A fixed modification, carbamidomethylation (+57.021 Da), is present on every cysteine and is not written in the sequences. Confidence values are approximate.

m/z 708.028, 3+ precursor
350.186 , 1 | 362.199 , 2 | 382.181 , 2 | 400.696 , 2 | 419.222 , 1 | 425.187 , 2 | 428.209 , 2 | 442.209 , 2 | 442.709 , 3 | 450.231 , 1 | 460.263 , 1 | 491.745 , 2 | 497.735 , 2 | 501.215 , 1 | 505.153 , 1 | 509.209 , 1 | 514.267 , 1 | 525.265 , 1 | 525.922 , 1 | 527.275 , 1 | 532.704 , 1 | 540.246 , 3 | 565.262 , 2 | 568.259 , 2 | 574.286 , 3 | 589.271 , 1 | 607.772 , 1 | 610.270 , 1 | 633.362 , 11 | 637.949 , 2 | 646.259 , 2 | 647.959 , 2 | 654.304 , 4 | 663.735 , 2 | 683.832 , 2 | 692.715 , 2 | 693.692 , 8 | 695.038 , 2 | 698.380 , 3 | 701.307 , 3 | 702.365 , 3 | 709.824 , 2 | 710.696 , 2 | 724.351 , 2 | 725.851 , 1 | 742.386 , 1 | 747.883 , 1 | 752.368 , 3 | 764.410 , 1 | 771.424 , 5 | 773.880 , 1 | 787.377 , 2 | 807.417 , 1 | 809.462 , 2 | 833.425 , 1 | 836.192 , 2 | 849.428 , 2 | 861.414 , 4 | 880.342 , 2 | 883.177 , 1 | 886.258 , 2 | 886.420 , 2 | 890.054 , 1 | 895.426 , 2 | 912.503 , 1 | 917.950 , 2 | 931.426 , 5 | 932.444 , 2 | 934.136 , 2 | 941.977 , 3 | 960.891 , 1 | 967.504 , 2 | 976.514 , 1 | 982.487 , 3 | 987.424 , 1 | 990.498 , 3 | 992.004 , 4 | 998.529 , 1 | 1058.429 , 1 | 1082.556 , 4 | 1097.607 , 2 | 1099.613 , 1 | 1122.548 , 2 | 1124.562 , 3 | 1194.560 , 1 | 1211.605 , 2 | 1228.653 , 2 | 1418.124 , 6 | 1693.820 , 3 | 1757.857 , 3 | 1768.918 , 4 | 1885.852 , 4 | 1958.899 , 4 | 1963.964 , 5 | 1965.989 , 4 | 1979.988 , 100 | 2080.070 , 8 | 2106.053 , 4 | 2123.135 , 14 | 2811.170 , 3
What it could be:
- [+43.0058]-VPEARPNSMVVEHPEFLK (prob. 35%)
Peak labels: {"1979.99": "y(17)+", "633.36": "y(5)+", "1124.56": "b(10)+", "941.98": "y(16)++", "990.50": "y(17)++", "702.37": "parent-NH3+++", "1228.65": "y(10)+", "1097.61": "y(9)+", "1211.61": "y(10)-NH3+", "450.23": "y(7)++", "807.42": "b(7)+", "998.53": "y(8)+", "833.43": "y(14)-NH3++"}

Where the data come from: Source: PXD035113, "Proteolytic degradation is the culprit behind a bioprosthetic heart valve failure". Sample organism: Homo sapiens. Proteins were cut into peptides with trypsin. Instrument for these spectra: maXis.